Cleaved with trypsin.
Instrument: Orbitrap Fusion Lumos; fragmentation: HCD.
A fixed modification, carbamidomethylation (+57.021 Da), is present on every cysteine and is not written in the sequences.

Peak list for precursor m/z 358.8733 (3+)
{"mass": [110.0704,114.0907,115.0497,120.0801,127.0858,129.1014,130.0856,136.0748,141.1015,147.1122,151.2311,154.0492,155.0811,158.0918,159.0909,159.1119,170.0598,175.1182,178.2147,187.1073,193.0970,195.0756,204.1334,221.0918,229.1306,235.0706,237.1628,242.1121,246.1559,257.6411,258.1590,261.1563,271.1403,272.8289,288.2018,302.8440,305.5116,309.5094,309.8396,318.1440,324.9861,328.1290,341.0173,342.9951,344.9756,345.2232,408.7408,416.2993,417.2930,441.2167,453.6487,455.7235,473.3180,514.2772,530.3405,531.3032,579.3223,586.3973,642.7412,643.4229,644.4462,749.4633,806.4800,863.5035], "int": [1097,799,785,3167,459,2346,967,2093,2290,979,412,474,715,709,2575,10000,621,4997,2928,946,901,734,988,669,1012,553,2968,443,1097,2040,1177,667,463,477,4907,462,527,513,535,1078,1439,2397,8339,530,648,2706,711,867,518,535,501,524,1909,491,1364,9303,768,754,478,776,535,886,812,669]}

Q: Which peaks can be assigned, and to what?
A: 175.1182 y1 +R | 288.2018 y2 +L | 530.3405 y3 +K(+114.04) | 643.4229 y4 +I | 806.4800 y5 +Y | 863.5035 y6 +G | 158.0918 y1-NH3 | 195.0756 b2-NH3 | 136.0748 immonium Y

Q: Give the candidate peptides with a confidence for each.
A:
- NPGYIK(+114.04)LR | 99%

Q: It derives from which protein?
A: Prohibitin-2 (PHB2, Q99623), residues 245 to 252.

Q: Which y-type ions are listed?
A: y1, y2, y3, y4, y5 and y6.

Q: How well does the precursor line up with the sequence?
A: Taking 358.8733 as the calculated m/z, the error equals -0.1 ppm.